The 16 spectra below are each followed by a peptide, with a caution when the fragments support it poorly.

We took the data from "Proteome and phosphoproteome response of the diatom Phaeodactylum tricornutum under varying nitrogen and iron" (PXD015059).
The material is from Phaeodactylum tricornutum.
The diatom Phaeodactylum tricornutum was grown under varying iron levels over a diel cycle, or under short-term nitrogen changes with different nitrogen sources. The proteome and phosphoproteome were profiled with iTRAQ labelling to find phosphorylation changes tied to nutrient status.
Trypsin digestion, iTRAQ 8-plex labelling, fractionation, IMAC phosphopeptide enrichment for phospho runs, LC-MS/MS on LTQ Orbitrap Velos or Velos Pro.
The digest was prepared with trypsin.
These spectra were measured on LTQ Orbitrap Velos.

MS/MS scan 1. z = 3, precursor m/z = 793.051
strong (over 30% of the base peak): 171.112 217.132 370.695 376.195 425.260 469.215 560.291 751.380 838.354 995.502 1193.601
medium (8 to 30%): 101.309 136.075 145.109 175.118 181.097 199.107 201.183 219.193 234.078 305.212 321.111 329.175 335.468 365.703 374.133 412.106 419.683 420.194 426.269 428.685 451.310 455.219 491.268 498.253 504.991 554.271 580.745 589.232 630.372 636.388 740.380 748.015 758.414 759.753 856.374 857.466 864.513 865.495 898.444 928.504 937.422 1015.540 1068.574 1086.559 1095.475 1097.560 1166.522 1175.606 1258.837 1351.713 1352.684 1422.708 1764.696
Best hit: (itraq8)-GES(ph)PTVASAPTPFPNDHLR (99%)
Bond coverage: 8 of 18; Species: Phaeodactylum tricornutum
Fragment assignments: 171.112 internal-VA, 175.118 y1, 181.097 internal-PT-H2O, 199.107 internal-PT, 305.212 intact tag, 376.195 y6++, 425.260 y3, 498.253 y8++, 560.291 b3-H3PO4, 751.380 y6, 838.354 b5-H2O, 856.374 b5, 857.466 b6-H3PO4, 898.444 y7, 928.504 b7-H3PO4, 937.422 b6-H2O, 995.502 y8, 1015.540 b8-H3PO4, 1086.559 b9-H3PO4, 1166.522 b9-H2O, 1193.601 y10, 1422.708 y13

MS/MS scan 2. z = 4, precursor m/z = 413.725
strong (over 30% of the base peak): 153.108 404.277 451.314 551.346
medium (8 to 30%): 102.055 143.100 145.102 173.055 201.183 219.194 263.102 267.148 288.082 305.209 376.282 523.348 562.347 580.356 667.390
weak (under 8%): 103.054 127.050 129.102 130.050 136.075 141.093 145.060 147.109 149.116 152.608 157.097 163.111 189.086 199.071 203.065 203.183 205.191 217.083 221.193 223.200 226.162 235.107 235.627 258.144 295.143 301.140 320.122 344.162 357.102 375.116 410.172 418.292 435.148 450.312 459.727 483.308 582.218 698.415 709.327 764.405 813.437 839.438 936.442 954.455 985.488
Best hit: (itraq8)-VFFDGDSEK(itraq8) (99%)
Bond coverage: 7 of 8; Species: Phaeodactylum tricornutum
Fragment assignments: 102.055 imm(E), 145.060 internal-DG-CO, 173.055 internal-DG, 203.065 internal-DS, 226.162 y1++, 235.107 internal-FD-CO, 263.102 internal-FD, 267.148 internal-FF-CO, 288.082 internal-DGD, 295.143 internal-FF, 305.209 intact tag, 320.122 internal-FDG, 376.282 a1, 404.277 b1, 435.148 internal-FDGD, 451.314 y1, 523.348 a2, 551.346 b2, 562.347 y2-H2O, 580.356 y2, 667.390 y3, 698.415 b3, 764.405 y4-H2O, 813.437 b4, 839.438 y5, 936.442 y6-H2O, 954.455 y6, 985.488 b6

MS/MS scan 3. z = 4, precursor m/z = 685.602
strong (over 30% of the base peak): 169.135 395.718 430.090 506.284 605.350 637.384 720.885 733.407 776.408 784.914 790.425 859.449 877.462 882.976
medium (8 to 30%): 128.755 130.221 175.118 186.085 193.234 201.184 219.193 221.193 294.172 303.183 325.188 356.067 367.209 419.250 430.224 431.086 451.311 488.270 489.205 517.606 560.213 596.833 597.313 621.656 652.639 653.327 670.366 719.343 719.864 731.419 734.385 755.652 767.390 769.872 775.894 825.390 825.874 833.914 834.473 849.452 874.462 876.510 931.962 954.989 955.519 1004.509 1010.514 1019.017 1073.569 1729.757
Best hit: (itraq8)-NSVQGSPVQTFTQEGS(ph)TK(itraq8)R (60%) or (itraq8)-NSVQGSPVQTFTQEGST(ph)K(itraq8)R (20%) or (itraq8)-NSVQGSPVQTFT(ph)QEGSTK(itraq8)R (15%)
Species: Phaeodactylum tricornutum
Fragment assignments for the first candidate: 175.118 y1, 186.085 internal-QG, 419.250 b1, 488.270 b2-H2O, 506.284 b2, 596.833 y8-H3PO4++, 605.350 b3, 621.656 y13+++, 670.366 y9-H3PO4++, 719.343 y9++, 720.885 y10-H3PO4++, 733.407 b4, 769.872 y10++, 784.914 y11-H3PO4++, 790.425 b5, 825.390 y11-NH3++, 833.914 y11++, 859.449 b6-H2O, 877.462 b6, 882.976 y13-H3PO4++, 931.962 y13++, 954.989 y15-H3PO4++, 1019.017 y16-H3PO4++, 1073.569 b8

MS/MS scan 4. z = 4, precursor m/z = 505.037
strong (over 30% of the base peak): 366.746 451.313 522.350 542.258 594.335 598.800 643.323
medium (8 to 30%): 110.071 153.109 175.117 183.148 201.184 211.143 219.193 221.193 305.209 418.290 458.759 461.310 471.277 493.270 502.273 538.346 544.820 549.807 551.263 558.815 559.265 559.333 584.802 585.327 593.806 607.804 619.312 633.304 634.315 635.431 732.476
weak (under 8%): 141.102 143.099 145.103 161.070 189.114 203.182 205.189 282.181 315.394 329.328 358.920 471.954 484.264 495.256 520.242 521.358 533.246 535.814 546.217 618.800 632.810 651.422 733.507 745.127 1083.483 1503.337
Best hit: (itraq8)-RPTSS(ph)TSLAPLAK(itraq8) (35%) or (itraq8)-RPTS(ph)STSLAPLAK(itraq8) (35%) or (itraq8)-RPTSST(ph)SLAPLAK(itraq8) (15%) or (itraq8)-RPT(ph)SSTSLAPLAK(itraq8) (10%)
Species: Phaeodactylum tricornutum
Fragment assignments for the first candidate: 183.148 internal-PL-CO, 211.143 internal-PL, 282.181 internal-LAP, 305.209 intact tag, 366.746 y4++, 451.313 y1, 458.759 b6-H3PO4++, 461.310 b1, 502.273 b7-H3PO4++, 522.350 y2, 542.258 b7-H2O++, 551.263 b7++, 558.815 b8-H3PO4++, 594.335 b9-H3PO4++, 598.800 b8-H2O++, 607.804 b8++, 634.315 b9-H2O++, 635.431 y3, 643.323 b9++, 732.476 y4

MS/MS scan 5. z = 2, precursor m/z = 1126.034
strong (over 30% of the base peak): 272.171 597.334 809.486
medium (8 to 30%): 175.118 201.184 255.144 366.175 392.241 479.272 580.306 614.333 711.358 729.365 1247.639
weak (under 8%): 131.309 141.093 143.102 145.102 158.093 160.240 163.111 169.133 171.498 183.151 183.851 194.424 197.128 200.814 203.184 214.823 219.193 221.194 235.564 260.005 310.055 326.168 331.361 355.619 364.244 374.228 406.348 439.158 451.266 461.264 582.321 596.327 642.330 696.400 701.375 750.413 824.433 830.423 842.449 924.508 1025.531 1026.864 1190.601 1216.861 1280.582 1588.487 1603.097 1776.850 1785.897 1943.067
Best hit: (itraq8)-SSYSLGGS(ph)GM(ox)DLVPVEPR (99%)
Bond coverage: 11 of 17; Species: Phaeodactylum tricornutum
Fragment assignments: 158.093 y1-NH3, 169.133 internal-VP-CO, 175.118 y1, 197.128 internal-VP, 255.144 y2-NH3, 272.171 y2, 326.168 internal-PVE, 364.244 a1, 392.241 b1, 461.264 b2-H2O, 479.272 b2, 580.306 y5-NH3, 597.334 y5, 614.333 a3, 642.330 b3, 696.400 y6, 701.375 a4, 711.358 b4-H2O, 729.365 b4, 809.486 y7, 824.433 b5-H2O, 842.449 b5, 924.508 y8

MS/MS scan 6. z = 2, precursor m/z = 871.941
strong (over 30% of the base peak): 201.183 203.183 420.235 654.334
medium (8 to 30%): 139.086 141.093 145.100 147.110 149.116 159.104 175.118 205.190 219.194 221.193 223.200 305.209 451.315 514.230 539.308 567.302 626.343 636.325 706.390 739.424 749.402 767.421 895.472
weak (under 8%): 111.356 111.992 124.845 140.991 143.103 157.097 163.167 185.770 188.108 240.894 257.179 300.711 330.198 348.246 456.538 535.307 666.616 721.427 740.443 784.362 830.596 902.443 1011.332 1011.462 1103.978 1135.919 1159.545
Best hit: (itraq8)-DFSIQTS(ph)EK(itraq8) (50%) or (itraq8)-DFSIQT(ph)SEK(itraq8) (45%)
Species: Phaeodactylum tricornutum
Fragment assignments for the first candidate: 305.209 intact tag, 420.235 b1, 451.315 y1, 539.308 a2, 567.302 b2, 626.343 a3, 636.325 b3-H2O, 654.334 b3, 739.424 a4, 749.402 b4-H2O, 767.421 b4, 895.472 b5, 1159.545 y7-NH3

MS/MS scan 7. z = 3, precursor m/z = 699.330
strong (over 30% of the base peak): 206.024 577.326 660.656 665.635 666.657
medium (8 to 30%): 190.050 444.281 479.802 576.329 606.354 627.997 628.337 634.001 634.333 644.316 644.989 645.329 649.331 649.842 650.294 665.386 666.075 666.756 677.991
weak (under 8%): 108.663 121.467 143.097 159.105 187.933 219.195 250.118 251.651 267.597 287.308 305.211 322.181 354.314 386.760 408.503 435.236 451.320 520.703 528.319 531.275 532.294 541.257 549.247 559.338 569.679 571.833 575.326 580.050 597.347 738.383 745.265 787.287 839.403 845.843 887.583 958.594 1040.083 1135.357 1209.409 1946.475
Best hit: (itraq8)-RVVIDAPSS(ph)PS(ph)NSM(ox)R (55%) or (itraq8)-RVVIDAPSS(ph)PSNS(ph)M(ox)R (25%)
Fragment assignments for the first candidate: 305.211 intact tag, 444.281 b5++, 479.802 b6++, 520.703 y9-H3PO4++, 528.319 b7++, 569.679 y9++, 606.354 b9-H3PO4++, 666.657 prec-H3PO4+++, 677.991 prec-CH4SO+++, 738.383 b11-H3PO4++, 787.287 y6, 958.594 b6, 1209.409 y10

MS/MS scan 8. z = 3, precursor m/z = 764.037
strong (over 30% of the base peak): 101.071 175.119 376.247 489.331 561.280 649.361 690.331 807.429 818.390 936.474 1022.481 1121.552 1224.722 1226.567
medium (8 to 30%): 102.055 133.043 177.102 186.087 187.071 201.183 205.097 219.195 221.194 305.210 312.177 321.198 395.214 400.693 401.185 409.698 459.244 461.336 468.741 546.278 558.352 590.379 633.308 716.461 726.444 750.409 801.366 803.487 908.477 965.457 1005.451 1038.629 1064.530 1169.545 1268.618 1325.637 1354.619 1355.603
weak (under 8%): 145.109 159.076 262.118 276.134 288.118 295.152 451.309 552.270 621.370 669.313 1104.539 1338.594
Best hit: (itraq8)-ALC(cam)TGEQGFGFQGSSFHR (99%)
Bond coverage: 17 of 17; Species: Phaeodactylum tricornutum
Fragment assignments: 101.071 imm(Q), 102.055 imm(E), 133.043 imm(C(cam)), 159.076 internal-TG, 175.119 y1, 177.102 internal-GF-CO, 186.087 internal-QG, 187.071 internal-GE, 205.097 internal-GF, 262.118 internal-GFG, 276.134 internal-FQ, 288.118 internal-TGE, 295.152 y2-NH3, 305.210 intact tag, 312.177 y2, 376.247 b1, 400.693 y7-H2O++, 401.185 y7-NH3++, 409.698 y7++, 459.244 y3, 461.336 a2, 489.331 b2, 546.278 y4, 621.370 a3, 633.308 y5, 649.361 b3, 690.331 y6, 750.409 b4, 801.366 y7-NH3, 807.429 b5, 818.390 y7, 908.477 a6, 936.474 b6, 965.457 y8, 1005.451 y9-NH3, 1022.481 y9, 1064.530 b7, 1121.552 b8, 1169.545 y10, 1226.567 y11, 1268.618 b9, 1325.637 b10, 1354.619 y12

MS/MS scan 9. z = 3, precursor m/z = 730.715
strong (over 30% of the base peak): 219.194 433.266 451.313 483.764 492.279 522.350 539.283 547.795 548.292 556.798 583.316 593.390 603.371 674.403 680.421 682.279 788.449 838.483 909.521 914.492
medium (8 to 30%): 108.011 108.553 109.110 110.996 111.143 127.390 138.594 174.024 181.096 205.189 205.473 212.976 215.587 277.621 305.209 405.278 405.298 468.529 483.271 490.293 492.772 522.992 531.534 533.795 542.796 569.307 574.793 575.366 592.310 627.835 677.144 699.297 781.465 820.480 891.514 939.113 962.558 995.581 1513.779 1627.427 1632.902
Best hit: (itraq8)-QGLANGS(ph)PTAAGTSAAK(itraq8) (98%)
Bond coverage: 12 of 16; Species: Phaeodactylum tricornutum
Fragment assignments: 305.209 intact tag, 433.266 b1, 451.313 y1, 490.293 b2, 522.350 y2, 593.390 y3, 603.371 b3, 674.403 b4, 680.421 y4, 781.465 y5, 788.449 b5, 820.480 y6-H2O, 838.483 y6, 891.514 y7-H2O, 909.521 y7, 914.492 b7-H3PO4, 962.558 y8-H2O

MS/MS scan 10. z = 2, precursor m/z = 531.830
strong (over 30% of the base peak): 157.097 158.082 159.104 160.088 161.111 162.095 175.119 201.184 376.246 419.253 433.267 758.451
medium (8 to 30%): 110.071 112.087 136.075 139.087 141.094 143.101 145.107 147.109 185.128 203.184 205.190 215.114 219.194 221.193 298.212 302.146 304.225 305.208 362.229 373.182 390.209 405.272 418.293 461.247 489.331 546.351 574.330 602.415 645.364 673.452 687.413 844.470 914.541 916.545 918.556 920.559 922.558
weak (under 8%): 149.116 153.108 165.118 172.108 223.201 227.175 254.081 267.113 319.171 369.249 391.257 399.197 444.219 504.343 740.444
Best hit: (itraq8)-ALLAASGR (99%)
Bond coverage: 6 of 7; Species: Phaeodactylum tricornutum
Fragment assignments: 112.087 imm(R-NH3), 175.119 y1, 215.114 y2-NH3, 298.212 internal-LLA, 302.146 y3-NH3, 319.171 y3, 369.249 internal-LLAA, 373.182 y4-NH3, 376.246 b1, 390.209 y4, 444.219 y5-NH3, 461.247 y5, 489.331 b2, 574.330 y6, 602.415 b3, 673.452 b4, 687.413 y7

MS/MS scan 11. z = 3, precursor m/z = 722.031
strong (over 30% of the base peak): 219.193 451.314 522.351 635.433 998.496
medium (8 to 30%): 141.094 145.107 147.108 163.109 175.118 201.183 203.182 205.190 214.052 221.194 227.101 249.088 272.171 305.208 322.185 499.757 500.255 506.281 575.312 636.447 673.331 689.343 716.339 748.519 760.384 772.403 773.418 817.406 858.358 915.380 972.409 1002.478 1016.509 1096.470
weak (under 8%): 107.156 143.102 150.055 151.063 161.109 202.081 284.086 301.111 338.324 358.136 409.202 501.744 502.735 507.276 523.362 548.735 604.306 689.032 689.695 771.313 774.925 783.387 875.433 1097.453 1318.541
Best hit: (itraq8)-SNS(ph)NAGGQDSNLLAK(itraq8) (95%)
Bond coverage: 8 of 14; Species: Phaeodactylum tricornutum
Fragment assignments: 202.081 internal-SN, 301.111 internal-GQD, 305.208 intact tag, 451.314 y1, 506.281 b2, 522.351 y2, 635.433 y3, 689.343 b4-H3PO4, 748.519 y4, 760.384 b5-H3PO4, 817.406 b6-H3PO4, 858.358 b5, 915.380 b6, 972.409 b7, 1002.478 b8-H3PO4

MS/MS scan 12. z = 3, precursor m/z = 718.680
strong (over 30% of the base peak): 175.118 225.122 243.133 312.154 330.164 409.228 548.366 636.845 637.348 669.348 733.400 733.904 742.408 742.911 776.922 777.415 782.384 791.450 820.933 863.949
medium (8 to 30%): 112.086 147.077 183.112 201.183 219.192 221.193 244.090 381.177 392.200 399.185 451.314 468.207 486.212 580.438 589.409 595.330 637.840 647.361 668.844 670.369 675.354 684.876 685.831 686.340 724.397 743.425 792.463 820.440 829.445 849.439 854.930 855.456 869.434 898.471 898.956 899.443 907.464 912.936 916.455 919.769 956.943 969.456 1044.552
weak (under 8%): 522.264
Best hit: (ac)-SLSSSSPPARPSS(ph)PVSVPHR (90%) or (ac)-SLSSSSPPARPS(ph)SPVSVPHR (10%)
Bond coverage: 7 of 19; Species: Phaeodactylum tricornutum
Fragment assignments for the first candidate: 112.086 imm(R-NH3), 175.118 y1, 225.122 b2-H2O, 243.133 b2, 312.154 b3-H2O, 330.164 b3, 392.200 y3-NH3, 399.185 b4-H2O, 409.228 y3, 486.212 b5-H2O, 595.330 y5, 684.876 y13-H3PO4++, 733.400 y14-H3PO4++, 733.904 y14-H3PO4++ iso1, 776.922 y15-H3PO4++, 782.384 y14++, 791.450 y7, 820.440 y16-H3PO4++, 863.949 y17-H3PO4++, 907.464 y18-H3PO4++, 912.936 y17++, 1044.552 y10-H3PO4

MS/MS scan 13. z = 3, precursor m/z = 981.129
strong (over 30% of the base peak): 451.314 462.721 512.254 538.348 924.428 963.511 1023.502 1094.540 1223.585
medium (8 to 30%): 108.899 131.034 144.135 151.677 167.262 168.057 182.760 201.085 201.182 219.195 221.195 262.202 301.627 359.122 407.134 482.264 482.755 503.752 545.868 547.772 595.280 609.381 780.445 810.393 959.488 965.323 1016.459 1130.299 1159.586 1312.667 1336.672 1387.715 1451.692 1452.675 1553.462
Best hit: (itraq8)-TM(ox)EQNVAELDGGESVGS(ph)GGNASK(itraq8) (98%)
Bond coverage: 11 of 22; Species: Phaeodactylum tricornutum
Fragment assignments: 201.085 internal-AE, 451.314 y1, 482.264 y8-H3PO4++, 538.348 y2, 609.381 y3, 780.445 y5, 810.393 b4, 924.428 b5, 963.511 y8-H3PO4, 1023.502 b6, 1094.540 b7, 1159.586 b8-CH4SO, 1223.585 b8, 1336.672 b9, 1451.692 b10

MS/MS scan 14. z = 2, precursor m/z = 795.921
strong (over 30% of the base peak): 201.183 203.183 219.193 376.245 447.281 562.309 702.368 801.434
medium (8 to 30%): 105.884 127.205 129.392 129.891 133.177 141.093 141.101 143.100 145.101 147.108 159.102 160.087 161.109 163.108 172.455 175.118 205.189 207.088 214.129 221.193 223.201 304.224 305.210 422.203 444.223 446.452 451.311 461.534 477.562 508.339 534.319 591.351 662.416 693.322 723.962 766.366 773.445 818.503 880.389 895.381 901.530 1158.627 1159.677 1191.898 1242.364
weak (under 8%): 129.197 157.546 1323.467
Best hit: (itraq8)-AADM(ox)GVAM(ox)GK(itraq8) (99%)
Bond coverage: 6 of 9; Species: Phaeodactylum tricornutum
Fragment assignments: 305.210 intact tag, 376.245 b1, 447.281 b2, 451.311 y1, 508.339 y2, 534.319 a3, 562.309 b3, 702.368 b5-CH4SO, 766.366 b5, 801.434 b6-CH4SO

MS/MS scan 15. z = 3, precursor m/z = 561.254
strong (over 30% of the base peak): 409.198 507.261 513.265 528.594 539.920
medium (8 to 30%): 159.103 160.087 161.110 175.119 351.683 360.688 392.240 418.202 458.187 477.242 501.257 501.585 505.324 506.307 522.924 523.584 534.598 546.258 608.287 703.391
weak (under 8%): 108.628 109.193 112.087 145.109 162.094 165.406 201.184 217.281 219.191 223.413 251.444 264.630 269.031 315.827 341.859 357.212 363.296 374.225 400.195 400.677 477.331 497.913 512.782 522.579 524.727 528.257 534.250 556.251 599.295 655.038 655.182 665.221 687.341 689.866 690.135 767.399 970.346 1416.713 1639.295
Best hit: (itraq8)-SLM(ox)DDRS(ph)TSNR (90%)
Bond coverage: 6 of 10
Fragment assignments: 112.087 imm(R-NH3), 175.119 y1, 351.683 y6-H3PO4++, 392.240 b1, 400.677 y6++, 409.198 y7-H3PO4++, 458.187 y7++, 477.242 y4, 477.331 a2, 505.324 b2, 528.594 prec-H3PO4+++, 539.920 prec-CH4SO+++, 546.258 y5-H3PO4, 703.391 b4-CH4SO, 767.399 b4

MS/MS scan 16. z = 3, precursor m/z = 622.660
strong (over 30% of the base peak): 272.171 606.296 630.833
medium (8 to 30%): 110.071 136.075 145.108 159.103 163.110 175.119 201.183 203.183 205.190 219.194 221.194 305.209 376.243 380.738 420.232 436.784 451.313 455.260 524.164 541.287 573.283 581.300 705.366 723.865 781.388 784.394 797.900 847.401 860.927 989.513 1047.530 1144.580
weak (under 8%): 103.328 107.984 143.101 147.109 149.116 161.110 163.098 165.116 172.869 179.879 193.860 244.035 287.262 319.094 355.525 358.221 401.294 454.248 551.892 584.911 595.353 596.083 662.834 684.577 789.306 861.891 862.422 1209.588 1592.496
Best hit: (itraq8)-DADVPTVGYSREPR (90%)
Bond coverage: 5 of 13; Species: Phaeodactylum tricornutum
Fragment assignments: 136.075 imm(Y), 175.119 y1, 272.171 y2, 305.209 intact tag, 420.232 b1, 581.300 y10++, 606.296 b3, 630.833 y11++, 705.366 b4, 723.865 y13++, 797.900 b12++, 847.401 y7-NH3, 1144.580 y10-NH3